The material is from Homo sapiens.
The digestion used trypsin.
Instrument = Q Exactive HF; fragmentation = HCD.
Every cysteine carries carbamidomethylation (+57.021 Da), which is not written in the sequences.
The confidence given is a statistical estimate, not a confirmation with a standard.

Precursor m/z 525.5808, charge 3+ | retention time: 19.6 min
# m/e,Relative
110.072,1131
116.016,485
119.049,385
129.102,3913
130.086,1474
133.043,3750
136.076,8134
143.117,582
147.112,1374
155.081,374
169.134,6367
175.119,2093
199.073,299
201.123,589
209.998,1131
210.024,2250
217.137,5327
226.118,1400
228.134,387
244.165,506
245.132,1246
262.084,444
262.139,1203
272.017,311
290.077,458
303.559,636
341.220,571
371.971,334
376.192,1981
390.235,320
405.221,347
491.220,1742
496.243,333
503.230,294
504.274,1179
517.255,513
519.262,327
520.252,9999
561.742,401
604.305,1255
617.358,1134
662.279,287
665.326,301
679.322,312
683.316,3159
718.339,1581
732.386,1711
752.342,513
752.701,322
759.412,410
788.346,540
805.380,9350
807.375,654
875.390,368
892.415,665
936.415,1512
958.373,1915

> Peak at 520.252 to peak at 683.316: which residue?
Observed difference: 163.064. Matching residue: tyrosine (Y). Residue mass: 163.063.

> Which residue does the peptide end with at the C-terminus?
Residue: lysine (K).

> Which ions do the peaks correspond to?
mz,ion
147.112,y1 +K
262.139,y2 +D
390.235,y3 +K
504.274,y4 +N
617.358,y5 +L
732.386,y6 +D
892.415,y7 +C
405.221,b3 +RFT
520.252,b4 +D
683.316,b5 +Y
958.373,b7 +CD
129.102,y1-H2O
130.086,y1-NH3
875.390,y7-NH3
503.230,b4-NH3
133.043,C(cam) immonium
136.076,Y immonium

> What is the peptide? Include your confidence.
RFTDYCDLNKDK
Estimated probability: 99%
Also possible: none

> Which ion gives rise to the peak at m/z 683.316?
m/z 683.316 is labelled b5, which refers to the first 5 residues (RFTDY), charge 1+.

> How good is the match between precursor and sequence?
Calculated m/z: 525.5804; error: +0.7 ppm.

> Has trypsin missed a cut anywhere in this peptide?
No cut occurred after R1 and K10, so the count is 2.